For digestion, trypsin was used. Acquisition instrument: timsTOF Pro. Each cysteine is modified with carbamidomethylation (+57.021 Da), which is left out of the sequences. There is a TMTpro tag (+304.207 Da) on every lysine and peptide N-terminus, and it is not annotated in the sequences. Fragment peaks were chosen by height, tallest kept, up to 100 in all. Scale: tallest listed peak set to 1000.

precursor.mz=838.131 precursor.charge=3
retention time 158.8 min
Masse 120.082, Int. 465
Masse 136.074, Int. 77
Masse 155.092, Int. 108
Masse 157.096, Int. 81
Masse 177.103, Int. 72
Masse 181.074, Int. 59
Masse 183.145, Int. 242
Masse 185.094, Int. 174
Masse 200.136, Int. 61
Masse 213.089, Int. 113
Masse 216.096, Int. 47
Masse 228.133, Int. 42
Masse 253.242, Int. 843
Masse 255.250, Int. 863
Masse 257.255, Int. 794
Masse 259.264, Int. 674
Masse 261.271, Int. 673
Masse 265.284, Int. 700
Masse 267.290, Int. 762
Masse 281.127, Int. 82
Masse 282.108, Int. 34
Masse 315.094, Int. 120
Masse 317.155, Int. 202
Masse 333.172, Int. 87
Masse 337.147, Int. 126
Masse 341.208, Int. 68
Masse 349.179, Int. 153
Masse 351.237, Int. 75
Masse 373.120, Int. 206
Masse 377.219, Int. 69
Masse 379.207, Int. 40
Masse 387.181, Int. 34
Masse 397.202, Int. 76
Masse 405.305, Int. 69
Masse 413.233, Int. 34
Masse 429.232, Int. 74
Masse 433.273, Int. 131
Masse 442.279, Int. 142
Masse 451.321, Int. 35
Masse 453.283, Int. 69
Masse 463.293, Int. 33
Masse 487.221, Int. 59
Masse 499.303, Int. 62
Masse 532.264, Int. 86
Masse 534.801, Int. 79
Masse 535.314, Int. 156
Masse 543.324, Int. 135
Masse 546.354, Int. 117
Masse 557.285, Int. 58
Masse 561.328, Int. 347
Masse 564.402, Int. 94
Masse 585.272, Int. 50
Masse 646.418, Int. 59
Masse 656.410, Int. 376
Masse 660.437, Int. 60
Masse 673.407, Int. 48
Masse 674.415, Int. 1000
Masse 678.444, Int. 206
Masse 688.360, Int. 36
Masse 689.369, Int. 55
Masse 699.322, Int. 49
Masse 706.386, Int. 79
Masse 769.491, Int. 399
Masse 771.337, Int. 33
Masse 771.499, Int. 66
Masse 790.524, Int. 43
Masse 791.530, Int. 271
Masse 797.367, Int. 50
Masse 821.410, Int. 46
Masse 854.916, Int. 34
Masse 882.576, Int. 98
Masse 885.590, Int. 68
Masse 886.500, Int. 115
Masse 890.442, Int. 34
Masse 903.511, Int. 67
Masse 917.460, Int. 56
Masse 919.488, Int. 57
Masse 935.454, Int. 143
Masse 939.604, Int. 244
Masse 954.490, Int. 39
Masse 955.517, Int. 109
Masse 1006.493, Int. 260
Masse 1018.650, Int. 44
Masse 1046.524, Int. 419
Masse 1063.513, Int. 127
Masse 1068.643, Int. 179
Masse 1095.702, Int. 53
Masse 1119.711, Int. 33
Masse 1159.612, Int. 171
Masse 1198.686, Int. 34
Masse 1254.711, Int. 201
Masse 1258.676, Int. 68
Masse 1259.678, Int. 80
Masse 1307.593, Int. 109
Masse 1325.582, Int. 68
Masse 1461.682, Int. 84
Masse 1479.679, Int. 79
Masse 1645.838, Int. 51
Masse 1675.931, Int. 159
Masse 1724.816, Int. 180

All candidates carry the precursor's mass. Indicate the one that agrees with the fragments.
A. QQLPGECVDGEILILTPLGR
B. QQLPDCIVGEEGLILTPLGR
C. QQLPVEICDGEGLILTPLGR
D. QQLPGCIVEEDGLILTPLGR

Best fit: B
Matched b and y ions by option: 8 for A, 15 for B, 10 for C and 10 for D.

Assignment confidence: 0.99
Identified fragments:
674.415,b3
1046.524,b6
769.491,y7
656.410,y6
561.328,b2
939.604,y9
373.120,int. PDC
1254.711,y12
1068.643,y10
1159.612,b7
442.279,y4
543.324,y5
433.273,b1
886.500,b5
882.576,y8
1259.678,b8 isotope
1258.676,b8
646.418,a3
585.272,int. PDCIV